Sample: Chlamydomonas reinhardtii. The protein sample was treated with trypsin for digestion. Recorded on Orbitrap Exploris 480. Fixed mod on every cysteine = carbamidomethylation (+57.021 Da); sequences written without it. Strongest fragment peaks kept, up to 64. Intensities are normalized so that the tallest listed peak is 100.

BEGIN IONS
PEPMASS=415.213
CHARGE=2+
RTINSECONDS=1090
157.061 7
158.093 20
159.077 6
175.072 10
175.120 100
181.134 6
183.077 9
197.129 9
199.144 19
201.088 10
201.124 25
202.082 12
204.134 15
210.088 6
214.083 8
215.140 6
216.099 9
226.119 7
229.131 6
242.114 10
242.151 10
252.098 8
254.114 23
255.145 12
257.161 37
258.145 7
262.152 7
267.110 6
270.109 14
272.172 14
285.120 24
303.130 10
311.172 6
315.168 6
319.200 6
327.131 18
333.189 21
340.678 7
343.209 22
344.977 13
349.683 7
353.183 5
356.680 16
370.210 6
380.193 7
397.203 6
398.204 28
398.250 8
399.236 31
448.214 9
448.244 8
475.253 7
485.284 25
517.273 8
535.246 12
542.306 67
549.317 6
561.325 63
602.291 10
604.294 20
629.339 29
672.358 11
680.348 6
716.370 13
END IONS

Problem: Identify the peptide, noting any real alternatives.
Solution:
#1 AESGAAAPR (prob. 98%)

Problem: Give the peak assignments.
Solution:
175.12: y1
542.31: y6
629.34: y7
485.28: y5
343.21: y3
158.09: y1-NH3
327.13: b4-H2O
270.11: b3-H2O
272.17: y2
255.15: y2-NH3
201.09: b2
183.08: b2-H2O
216.10: int. SGA
311.17: int. AAAP
Probably co-isolated: LLHANTGSDASR/3 at m/z 414.55, with y2 262.15, y3 333.19, y4 448.21, y5 535.25, b5 549.32